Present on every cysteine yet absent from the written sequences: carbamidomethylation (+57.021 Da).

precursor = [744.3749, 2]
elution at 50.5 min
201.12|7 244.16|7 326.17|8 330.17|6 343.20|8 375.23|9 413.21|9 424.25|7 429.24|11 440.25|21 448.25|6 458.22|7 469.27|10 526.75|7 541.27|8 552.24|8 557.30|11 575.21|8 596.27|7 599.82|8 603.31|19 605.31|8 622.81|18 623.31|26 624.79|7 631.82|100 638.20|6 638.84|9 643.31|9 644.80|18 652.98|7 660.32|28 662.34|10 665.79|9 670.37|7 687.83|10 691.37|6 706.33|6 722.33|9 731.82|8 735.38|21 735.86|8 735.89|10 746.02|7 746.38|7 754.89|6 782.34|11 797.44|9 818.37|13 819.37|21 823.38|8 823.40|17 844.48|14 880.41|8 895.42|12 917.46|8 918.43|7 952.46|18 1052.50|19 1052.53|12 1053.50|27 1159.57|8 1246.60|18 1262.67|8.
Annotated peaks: 735.38 -> precursor-18^2, 1246.60 -> y11, 818.37 -> y7, 687.83 -> y12^2, 735.86 -> precursor-17^2, 1159.57 -> y10, 424.25 -> b4-18, 670.37 -> b6
Putative peptide: LQSLEVGTDWDPK
Estimated confidence: probable, 90%
Chemical formula: C66H102N16O23
Error: +3.3 ppm
Intensity explained: 12%
Cleavages seen: 4 of 12
Protein: Xylosyltransferase 2 (XYLT2, Q9H1B5)
Location: 643-655
Protein's organism: Homo sapiens
Stretches of unproven order: L4-V6, G7-K13

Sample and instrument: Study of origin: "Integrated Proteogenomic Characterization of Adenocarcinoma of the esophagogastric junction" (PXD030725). Sample organism: Homo sapiens. The proteins had been digested by trypsin. The spectra were recorded on autoflex.